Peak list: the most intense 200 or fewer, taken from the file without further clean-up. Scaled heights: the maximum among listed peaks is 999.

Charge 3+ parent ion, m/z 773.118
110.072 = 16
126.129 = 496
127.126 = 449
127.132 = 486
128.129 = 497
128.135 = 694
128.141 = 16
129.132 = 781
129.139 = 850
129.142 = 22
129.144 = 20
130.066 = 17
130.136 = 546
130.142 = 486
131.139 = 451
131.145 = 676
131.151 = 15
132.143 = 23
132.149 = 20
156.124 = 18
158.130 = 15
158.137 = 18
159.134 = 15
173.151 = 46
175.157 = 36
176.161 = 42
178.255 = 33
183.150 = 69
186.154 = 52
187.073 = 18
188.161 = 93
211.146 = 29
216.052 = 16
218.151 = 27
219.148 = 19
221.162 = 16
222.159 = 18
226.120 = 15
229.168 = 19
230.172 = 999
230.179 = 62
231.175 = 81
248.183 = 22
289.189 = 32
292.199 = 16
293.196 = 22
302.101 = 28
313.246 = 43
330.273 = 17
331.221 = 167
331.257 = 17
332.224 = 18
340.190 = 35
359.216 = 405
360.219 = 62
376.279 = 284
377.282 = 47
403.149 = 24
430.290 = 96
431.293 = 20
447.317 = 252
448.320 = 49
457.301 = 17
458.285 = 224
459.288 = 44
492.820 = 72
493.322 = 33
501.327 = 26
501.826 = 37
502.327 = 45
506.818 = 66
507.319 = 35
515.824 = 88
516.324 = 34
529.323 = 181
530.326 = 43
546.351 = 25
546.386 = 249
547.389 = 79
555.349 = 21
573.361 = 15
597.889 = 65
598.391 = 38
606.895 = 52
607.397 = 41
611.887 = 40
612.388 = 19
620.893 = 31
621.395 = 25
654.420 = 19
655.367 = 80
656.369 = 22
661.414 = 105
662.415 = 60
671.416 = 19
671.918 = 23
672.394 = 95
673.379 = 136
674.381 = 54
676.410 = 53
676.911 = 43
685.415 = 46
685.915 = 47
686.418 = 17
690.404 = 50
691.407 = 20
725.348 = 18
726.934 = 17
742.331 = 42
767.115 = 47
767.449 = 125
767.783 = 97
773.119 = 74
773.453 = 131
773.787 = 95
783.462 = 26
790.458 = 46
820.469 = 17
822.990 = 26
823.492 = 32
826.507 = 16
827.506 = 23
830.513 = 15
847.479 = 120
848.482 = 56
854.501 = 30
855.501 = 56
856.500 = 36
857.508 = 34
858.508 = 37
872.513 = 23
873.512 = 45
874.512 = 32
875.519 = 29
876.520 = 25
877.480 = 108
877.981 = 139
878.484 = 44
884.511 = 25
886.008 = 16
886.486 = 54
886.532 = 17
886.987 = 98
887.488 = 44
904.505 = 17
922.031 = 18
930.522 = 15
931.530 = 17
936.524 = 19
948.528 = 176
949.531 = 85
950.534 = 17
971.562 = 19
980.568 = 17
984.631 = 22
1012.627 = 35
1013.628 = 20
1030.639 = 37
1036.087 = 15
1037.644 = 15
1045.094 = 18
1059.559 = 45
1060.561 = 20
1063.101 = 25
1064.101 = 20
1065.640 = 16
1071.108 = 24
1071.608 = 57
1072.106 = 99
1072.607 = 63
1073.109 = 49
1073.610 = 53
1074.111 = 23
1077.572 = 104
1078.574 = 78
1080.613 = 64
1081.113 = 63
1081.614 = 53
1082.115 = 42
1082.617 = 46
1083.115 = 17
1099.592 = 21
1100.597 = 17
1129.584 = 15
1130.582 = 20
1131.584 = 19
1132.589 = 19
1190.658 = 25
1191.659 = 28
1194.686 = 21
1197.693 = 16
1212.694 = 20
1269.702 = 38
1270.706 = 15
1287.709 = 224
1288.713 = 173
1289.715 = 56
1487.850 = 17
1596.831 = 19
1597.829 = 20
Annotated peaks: no ion series assigned
Top candidate: not identified

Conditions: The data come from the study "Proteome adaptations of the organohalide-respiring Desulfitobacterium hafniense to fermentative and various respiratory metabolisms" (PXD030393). The sample material stems from Desulfitobacterium hafniense DCB-2. Experimental condition: strain: DCB-2; material: cells; extract: OFF-Gel peptide fraction; fraction: 02. Digestion of the proteins employed trypsin. The instrument in this experiment was Orbitrap Fusion Lumos; ions were fragmented by HCD.